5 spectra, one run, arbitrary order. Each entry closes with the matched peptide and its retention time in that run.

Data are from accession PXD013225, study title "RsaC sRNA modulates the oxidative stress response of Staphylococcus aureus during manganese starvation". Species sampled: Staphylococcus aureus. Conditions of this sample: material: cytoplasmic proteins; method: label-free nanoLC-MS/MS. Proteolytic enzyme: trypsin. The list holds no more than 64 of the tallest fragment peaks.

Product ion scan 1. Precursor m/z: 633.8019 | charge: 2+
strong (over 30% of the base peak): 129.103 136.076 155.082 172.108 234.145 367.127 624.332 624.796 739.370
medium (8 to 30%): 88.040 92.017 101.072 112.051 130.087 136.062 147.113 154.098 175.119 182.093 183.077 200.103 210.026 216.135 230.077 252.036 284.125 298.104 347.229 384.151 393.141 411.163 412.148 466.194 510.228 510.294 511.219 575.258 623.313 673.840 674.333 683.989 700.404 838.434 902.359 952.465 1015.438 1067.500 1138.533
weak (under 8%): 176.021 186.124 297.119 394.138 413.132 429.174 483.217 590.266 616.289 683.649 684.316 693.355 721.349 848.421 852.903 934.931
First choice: QADNVN[+0.9840]NYLSK, probability 90%; alternatively QADNVNN[+0.9840]YLSK, probability 5%
The doubt is over which residue is modified.
Fragment assignments, assuming the first:
88.040  imm(D)
101.072  a1
129.103  y1-H2O
130.087  y1-NH3
136.076  imm(Y)
147.113  y1
172.108  a2
182.093  b2-H2O
183.077  b2-NH3
200.103  b2
216.135  y2-H2O
230.077  int DN
234.145  y2
297.119  b3-H2O
298.104  b3-NH3
347.229  y3
393.141  int N[+0.9840]NY
411.163  b4-H2O
412.148  b4-NH3
429.174  b4
510.228  b5-H2O
510.294  y4
511.219  b5-NH3
624.332  y5
624.796  precursor-H2O^2
721.349  y6-H2O
739.370  y6
838.434  y7
902.359  b8-H2O
952.465  y8
1015.438  b9-H2O
1067.500  y9
1138.533  y10
Recorded at 58.5 min

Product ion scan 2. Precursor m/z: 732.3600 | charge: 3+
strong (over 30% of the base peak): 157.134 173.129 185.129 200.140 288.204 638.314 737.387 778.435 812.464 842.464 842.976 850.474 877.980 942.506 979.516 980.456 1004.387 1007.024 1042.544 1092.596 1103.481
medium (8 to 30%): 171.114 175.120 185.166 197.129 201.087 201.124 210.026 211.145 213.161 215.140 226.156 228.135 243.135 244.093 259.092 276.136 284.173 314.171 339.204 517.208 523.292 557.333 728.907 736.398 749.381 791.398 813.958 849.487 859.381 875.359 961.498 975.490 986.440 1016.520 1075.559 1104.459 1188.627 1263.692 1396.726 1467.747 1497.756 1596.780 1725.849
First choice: AVDC[+57.0215]ATQEEVIELVN[+0.9840]NYVK, probability 95%
Fragment assignments:
171.114  b2
517.208  b5
523.292  y4
638.314  y5
737.387  y6
850.474  y7
875.359  b8
961.498  y8-H2O
979.516  y8
1004.387  b9
1075.559  y9-NH3
1092.596  y9
1103.481  b10
Recorded at 139.5 min

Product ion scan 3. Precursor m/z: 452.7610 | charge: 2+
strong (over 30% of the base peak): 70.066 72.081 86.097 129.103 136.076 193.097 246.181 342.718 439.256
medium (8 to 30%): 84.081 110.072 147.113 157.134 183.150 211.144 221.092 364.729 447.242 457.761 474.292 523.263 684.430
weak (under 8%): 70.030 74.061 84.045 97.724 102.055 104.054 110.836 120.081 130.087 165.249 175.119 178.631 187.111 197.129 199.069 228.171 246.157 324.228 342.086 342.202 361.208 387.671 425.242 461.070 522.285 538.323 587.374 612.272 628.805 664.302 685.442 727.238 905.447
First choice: GYPLIDVK, probability 99%
Fragment assignments:
70.066  imm(P)
72.081  imm(V)
84.081  imm(K-NH3)
86.097  imm(L/I)
129.103  y1-H2O
130.087  y1-NH3
136.076  imm(Y)
147.113  y1
183.150  int PL-CO
193.097  a2
211.144  int PL
221.092  b2
228.171  y2-H2O
246.181  y2
324.228  int PLI
342.202  int LID
342.718  y6^2
361.208  y3
439.256  int PLID
474.292  y4
538.323  int PLIDV
587.374  y5
684.430  y6
Recorded at 91.4 min

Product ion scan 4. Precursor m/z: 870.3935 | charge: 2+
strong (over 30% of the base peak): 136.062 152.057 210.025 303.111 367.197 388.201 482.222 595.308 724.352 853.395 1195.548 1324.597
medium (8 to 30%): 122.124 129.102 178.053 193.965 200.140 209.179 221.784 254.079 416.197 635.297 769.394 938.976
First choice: MGNIEDQVEEIN[+0.9840]GYK, probability 99%
Fragment assignments:
129.102  y1-H2O
303.111  b3
367.197  y3
388.201  a4
416.197  b4
482.222  y4
595.308  y5
724.352  y6
853.395  y7
1195.548  y10
1324.597  y11
Recorded at 103.5 min

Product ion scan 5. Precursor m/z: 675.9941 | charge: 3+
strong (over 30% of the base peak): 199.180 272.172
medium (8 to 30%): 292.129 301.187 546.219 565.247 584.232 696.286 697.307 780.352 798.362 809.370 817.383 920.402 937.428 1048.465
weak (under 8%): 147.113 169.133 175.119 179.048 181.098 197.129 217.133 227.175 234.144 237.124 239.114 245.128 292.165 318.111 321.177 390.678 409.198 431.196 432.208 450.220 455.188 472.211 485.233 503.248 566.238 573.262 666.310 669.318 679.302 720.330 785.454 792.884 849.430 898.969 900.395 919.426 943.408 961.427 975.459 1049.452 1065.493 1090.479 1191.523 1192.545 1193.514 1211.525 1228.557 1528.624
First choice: LICDVYKTDGTPFEGDPR, probability 99%
Fragment assignments:
175.119  y1
199.180  a2
227.175  b2
272.172  y2
318.111  int CDV
409.198  y7^2
431.196  int ICDV
546.219  int PFEGD
573.262  y5
720.330  y6
817.383  y7
900.395  y16^2
975.459  y9
1090.479  y10
1191.523  y11
1192.545  b11-NH3
Recorded at 115.2 min